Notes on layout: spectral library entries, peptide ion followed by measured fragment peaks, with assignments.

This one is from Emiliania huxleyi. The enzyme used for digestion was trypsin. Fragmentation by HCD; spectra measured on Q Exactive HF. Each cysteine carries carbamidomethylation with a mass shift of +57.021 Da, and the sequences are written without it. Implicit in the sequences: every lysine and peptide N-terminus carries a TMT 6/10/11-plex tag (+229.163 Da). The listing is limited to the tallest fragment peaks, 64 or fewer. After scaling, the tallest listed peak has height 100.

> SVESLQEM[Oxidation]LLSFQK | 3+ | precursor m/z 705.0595
101.072 (6%) "imm(Q)"
102.056 (6%) "imm(E)"
120.081 (39%) "imm(F)"
136.076 (16%)
155.082 (5%)
159.092 (7%)
167.082 (6%)
169.097 (4%)
169.134 (12%)
173.129 (5%) "internal SL-CO"
173.150 (6%)
175.119 (5%)
176.160 (5%)
183.149 (6%)
186.153 (6%)
188.160 (7%)
195.077 (9%)
197.129 (7%)
201.124 (7%) "internal SL"
207.113 (7%)
213.087 (14%)
215.139 (17%)
229.155 (6%)
230.171 (100%) "whole tag"
233.132 (7%)
240.098 (7%) "internal QE-H2O"
241.082 (11%)
243.109 (8%)
248.181 (21%)
258.109 (16%) "internal QE"
259.075 (11%) "internal EM[Oxidation]-H2O"
277.086 (11%) "internal EM[Oxidation]"
301.208 (4%)
313.244 (6%)
317.203 (12%) "b1"
330.112 (5%)
364.213 (12%)
373.218 (6%)
376.276 (69%) "y1"
379.272 (4%)
386.260 (4%)
387.134 (8%) "internal QEM[Oxidation]-H2O"
388.117 (13%)
390.166 (8%) "internal EM[Oxidation]L"
405.144 (7%) "internal QEM[Oxidation]"
416.271 (10%) "b2"
438.807 (7%)
447.314 (5%)
452.805 (4%)
487.309 (14%) "y2-NH3"
490.319 (4%)
501.769 (8%)
504.335 (31%) "y2"
545.314 (17%) "b3"
614.335 (25%) "b4-H2O"
632.346 (37%) "b4"
651.403 (12%) "y3"
717.433 (5%) "a5"
727.420 (8%) "b5-H2O"
738.436 (18%) "y4"
745.430 (20%) "b5"
851.519 (6%) "y5"
873.489 (16%) "b6"
1002.532 (9%) "b7"
Confidence: near certain

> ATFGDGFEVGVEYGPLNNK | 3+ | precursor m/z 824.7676
102.056 (8%) "imm(E)"
103.055 (5%)
115.087 (7%)
119.050 (5%)
120.081 (70%) "imm(F)"
136.076 (52%) "imm(Y)"
141.103 (6%)
155.082 (13%) "internal GP"
157.097 (13%) "internal VG"
169.097 (6%)
173.092 (5%)
173.150 (6%)
175.119 (9%)
177.103 (5%)
183.113 (7%)
183.150 (35%) "internal PL-CO"
184.072 (5%)
186.153 (7%)
187.108 (9%)
188.160 (8%)
201.124 (7%) "internal EV-CO"
211.108 (6%) "internal EV-H2O"
211.144 (13%) "internal PL"
227.103 (5%)
229.119 (7%) "internal EV"
229.155 (7%)
230.171 (100%) "whole tag"
240.135 (5%)
247.108 (6%)
247.197 (7%)
248.181 (13%)
273.213 (14%) "a1"
274.119 (5%)
275.103 (6%)
277.119 (6%) "internal FE"
280.166 (9%)
301.207 (14%) "b1"
313.244 (6%)
325.188 (5%) "internal PLN"
331.141 (5%)
376.276 (40%) "y1"
377.239 (6%)
402.255 (9%) "b2"
407.753 (7%) "y5++"
440.232 (6%)
454.230 (5%)
472.327 (5%)
473.293 (8%) "y2-NH3"
473.329 (15%)
490.319 (26%) "y2"
549.324 (7%) "b3"
587.336 (6%) "y3-NH3"
603.404 (5%)
604.362 (33%) "y3"
606.345 (6%) "b4"
717.377 (8%)
717.447 (5%) "y4"
721.372 (12%) "b5"
778.394 (28%) "b6"
814.500 (12%) "y5"
871.520 (10%) "y6"
925.463 (13%) "b7"
1054.506 (19%) "b8"
1405.043 (4%)
Confidence: near certain